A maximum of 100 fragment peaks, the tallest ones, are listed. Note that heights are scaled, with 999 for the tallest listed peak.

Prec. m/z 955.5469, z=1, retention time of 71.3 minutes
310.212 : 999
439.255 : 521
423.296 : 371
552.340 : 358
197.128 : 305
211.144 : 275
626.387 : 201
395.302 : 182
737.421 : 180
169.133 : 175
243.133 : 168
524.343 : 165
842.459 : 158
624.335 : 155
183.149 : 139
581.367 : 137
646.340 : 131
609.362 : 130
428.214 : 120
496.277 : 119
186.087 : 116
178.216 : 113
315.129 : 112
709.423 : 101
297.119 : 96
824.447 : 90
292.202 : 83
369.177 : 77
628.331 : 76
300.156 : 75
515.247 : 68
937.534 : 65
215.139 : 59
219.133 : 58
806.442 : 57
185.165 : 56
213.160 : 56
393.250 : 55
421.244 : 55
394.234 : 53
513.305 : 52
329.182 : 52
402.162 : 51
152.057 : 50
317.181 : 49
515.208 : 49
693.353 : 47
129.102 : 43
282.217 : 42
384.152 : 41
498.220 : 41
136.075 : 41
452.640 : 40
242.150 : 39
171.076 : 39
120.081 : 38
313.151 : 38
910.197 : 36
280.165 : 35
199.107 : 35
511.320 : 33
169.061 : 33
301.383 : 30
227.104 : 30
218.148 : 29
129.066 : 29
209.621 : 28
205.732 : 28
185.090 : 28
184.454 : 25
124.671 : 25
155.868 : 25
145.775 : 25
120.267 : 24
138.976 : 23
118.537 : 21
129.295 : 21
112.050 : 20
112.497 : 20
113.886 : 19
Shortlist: {"LPVLEGQSL": "very high"}
Chemical formula: C43H74N10O14
Monoisotopic mass: 954.5386 Da
Share of listed intensity explained: 76%
Bonds covered: 8 of 8
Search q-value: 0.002
Neutral mass: 954.540 Da
Assigned peaks:
169.133 internal PV-CO
183.149 a2
185.165 internal VL-CO
186.087 internal GQ
197.128 internal PV
211.144 b2
213.160 internal VL
215.139 internal LE-CO
219.133 y2
243.133 internal LE
282.217 a3
297.119 internal EGQ-H2O
300.156 internal LEG
310.212 b3
315.129 internal EGQ
329.182 y3-H2O
395.302 a4
402.162 internal EGQS
423.296 b4
428.214 internal LEGQ
439.255 internal PVLE
496.277 internal PVLEG
515.247 y5-H2O
524.343 a5
552.340 b5
581.367 a6
609.362 b6
624.335 internal PVLEGQ
628.331 y6-H2O
646.340 y6
709.423 a7
737.421 b7
806.442 b8-H2O
824.447 b8
842.459 y8
937.534 prec-H2O

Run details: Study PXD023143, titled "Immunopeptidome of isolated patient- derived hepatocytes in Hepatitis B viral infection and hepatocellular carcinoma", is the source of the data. The biological source of the sample is Homo sapiens. Experimental condition: extract: HLA-I bound peptides (immunoprecipitation). Digestion protocol: none (no protease). Mass spectrometer: Orbitrap Fusion Lumos. Fragmentation method: HCD.